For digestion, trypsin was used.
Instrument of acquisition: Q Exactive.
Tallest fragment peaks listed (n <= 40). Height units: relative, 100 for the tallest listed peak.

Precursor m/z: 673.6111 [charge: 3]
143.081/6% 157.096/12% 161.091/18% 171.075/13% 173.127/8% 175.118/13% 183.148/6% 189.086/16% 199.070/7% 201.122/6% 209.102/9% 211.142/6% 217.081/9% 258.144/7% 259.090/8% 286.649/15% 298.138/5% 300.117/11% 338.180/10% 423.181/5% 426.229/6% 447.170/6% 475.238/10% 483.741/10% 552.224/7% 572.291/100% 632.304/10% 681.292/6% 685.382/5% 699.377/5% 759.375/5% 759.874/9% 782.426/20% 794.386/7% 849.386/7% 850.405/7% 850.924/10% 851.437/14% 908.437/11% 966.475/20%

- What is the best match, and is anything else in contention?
    TSEELT[Phospho]DVDS[Phospho]PLPHYR - very strong, 99%

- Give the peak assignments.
  a2: 161.091
b2-H2O: 171.075
y1: 175.118
int PL-CO: 183.148
b2: 189.086
int SE-H2O: 199.070
int PL: 211.142
int SE: 217.081
int EE: 259.090
y4(2+): 286.649
b3-H2O: 300.117
y2: 338.180
y7-H3PO4(2+): 426.229
b4: 447.170
y3: 475.238
y8-H3PO4(2+): 483.741
y4: 572.291
y11-H3PO4(2+): 681.292
y6: 782.426
y8-H3PO4: 966.475

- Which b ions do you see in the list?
  b2 and b4.

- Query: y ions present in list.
  y1, y2, y3, y4 and y6.

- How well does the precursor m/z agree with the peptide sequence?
  Taking 673.6097 as the calculated m/z, the error equals +2.1 ppm.

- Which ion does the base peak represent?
  That peak, m/z 572.291, is y4: the last 4 residues (PHYR), charge 1+.